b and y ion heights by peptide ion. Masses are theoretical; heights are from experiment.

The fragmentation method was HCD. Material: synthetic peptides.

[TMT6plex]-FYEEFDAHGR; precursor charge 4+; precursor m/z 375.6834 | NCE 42
175.119,7002 y1
185.103,6001 y3^2+
220.622,1600 y4^2+
232.140,9702 y2
278.135,1100 y5^2+
351.670,400 y6^2+
369.199,6001 y3
440.236,10000 y4
540.302,2400 b2
555.263,5898 y5
669.345,100 b3
702.332,1899 y6
831.374,400 y7

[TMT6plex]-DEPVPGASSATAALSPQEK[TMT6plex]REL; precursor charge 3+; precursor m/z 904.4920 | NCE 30
345.197,3601 b1
387.755,2700 y4^2+
417.246,300 y3
452.277,200 y5^2+
474.240,6699 b2
564.832,1899 y7^2+
571.292,1500 b3
608.348,1500 y8^2+
664.890,900 y9^2+
670.361,10000 b4
700.409,700 y10^2+
735.927,600 y11^2+
774.503,500 y4
786.451,700 y12^2+
821.970,300 y13^2+
824.435,400 b6
865.486,300 y14^2+
895.472,800 b7
909.002,400 y15^2+
944.521,200 y16^2+
973.031,200 y17^2+
982.504,400 b8
1021.558,4600 y18^2+
1069.536,100 b9
1071.092,300 y19^2+
1119.618,2200 y20^2+
1128.657,1400 y7
1140.573,300 b10
1184.140,600 y21^2+
1215.689,1200 y8
1312.658,100 b12
1328.774,600 y9
1383.695,200 b13
1399.811,500 y10
1470.848,300 y11
1496.779,100 b14
1571.895,200 y12

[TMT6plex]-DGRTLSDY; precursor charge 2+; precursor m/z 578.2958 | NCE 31
182.081,600 y1
297.108,500 y2
330.187,300 b4^2+
345.197,600 b1
384.140,200 y3
386.729,200 b5^2+
430.245,500 b6^2+
487.759,10000 b7^2+
811.394,900 y7

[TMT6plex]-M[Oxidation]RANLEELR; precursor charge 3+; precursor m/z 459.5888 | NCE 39
175.119,5601 y1
267.157,200 b2^2+
288.203,10000 y2
377.206,100 b1
416.239,200 b5^2+
417.246,3301 y3
480.760,600 b6^2+
500.780,3101 y8^2+
545.282,700 b7^2+
546.288,2900 y4
659.372,1200 y5
773.415,700 y6
844.452,800 y7

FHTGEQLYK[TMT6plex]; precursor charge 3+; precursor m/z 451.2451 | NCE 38
270.173,400 y2^2+
285.135,4500 b2
286.627,500 b5^2+
350.656,200 b6^2+
376.276,10000 y1
386.182,1100 b3
443.204,400 b4
539.339,8398 y2
572.246,1500 b5
652.423,1000 y3
700.305,1400 b6
813.389,200 b7